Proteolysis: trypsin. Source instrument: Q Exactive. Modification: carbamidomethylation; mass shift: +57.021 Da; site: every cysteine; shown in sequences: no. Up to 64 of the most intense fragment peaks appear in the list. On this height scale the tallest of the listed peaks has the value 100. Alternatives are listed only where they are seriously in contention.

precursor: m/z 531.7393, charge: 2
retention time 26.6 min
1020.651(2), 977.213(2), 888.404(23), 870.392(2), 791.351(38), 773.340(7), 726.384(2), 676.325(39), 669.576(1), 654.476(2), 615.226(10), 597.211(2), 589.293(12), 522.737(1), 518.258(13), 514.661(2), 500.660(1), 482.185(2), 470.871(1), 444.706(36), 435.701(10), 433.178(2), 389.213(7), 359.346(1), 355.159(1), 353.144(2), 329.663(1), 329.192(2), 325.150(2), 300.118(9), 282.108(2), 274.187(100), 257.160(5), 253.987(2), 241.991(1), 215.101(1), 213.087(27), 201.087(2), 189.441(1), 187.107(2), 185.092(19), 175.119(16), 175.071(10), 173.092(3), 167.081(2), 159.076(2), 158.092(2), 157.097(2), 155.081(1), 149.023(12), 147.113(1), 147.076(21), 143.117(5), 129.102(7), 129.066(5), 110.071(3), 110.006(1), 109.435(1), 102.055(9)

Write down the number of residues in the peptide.
Residues: 10.

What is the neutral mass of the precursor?
The calculation (m/z − 1.00728) × 2 returns 1061.464 Da.

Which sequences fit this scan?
{"SSPDSAEDVR": "99%"}

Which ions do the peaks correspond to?
- y2, 274.187
- y6, 676.325
- y7, 791.351
- y8^2, 444.706
- internal PD, 213.087
- y8, 888.404
- a2, 147.076
- internal SP, 185.092
- y1, 175.119
- y4, 518.258
- y5, 589.293
- y8-18^2, 435.701
- b2, 175.071
- internal PDSAED, 615.226
- internal SPD, 300.118
- imm(E), 102.055
- y7-18, 773.340
- y3, 389.213
- y2-17, 257.160
- internal AE-28, 173.092
- internal SPD-18, 282.108
- internal AE, 201.087
- y1-17, 158.092
- internal SP-18, 167.081
- internal SP-28, 157.097
- internal SA, 159.076
- y8-18, 870.392
- internal DV-28, 187.107
- y6-18^2, 329.663
- p-18^2, 522.737
- internal DV, 215.101

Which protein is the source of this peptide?
Alpha-2-HS-glycoprotein (AHSG, P12763, Bos taurus), residues 134 to 143; number of other genes with the same peptide: 1.

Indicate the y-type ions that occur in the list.
y1, y2, y3, y4, y5, y6, y7 and y8.

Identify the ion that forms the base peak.
m/z 274.187 is assigned as y2, that is, the last 2 residues (VR), charge 1+.